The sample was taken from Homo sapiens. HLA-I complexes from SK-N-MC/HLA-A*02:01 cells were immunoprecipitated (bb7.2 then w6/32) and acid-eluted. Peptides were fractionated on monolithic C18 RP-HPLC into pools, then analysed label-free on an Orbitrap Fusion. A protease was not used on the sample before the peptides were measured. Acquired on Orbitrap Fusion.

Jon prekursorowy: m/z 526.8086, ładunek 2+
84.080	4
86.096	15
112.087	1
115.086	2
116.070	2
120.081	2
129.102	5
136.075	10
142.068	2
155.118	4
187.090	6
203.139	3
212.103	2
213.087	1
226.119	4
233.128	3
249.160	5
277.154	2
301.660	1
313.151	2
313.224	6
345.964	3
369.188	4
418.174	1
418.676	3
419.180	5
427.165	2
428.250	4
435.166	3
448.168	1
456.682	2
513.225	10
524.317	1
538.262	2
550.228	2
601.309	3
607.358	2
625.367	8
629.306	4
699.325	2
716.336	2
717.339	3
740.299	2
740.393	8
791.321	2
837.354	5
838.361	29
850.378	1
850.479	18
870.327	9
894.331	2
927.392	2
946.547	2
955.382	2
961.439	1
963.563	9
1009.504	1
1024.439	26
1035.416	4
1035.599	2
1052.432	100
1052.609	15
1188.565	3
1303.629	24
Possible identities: {"KIAPNTPQLA": "99%"}
Modified residues: none; Chemical formula: C47H81N13O14; Calculated mass: 1051.6026 Da; Matched intensity: 23%; Observed mass: 1051.603 Da
Fragment ions: immonium K-NH3 84.08, immonium L/I 86.10, y2+ 203.14, b3+ 313.22, y4+ 428.25, b5+ 524.32, b6-H2O+ 607.36, b6+ 625.37, y7+ 740.39, b8+ 850.48, b9+ 963.56, precursor+ 1052.61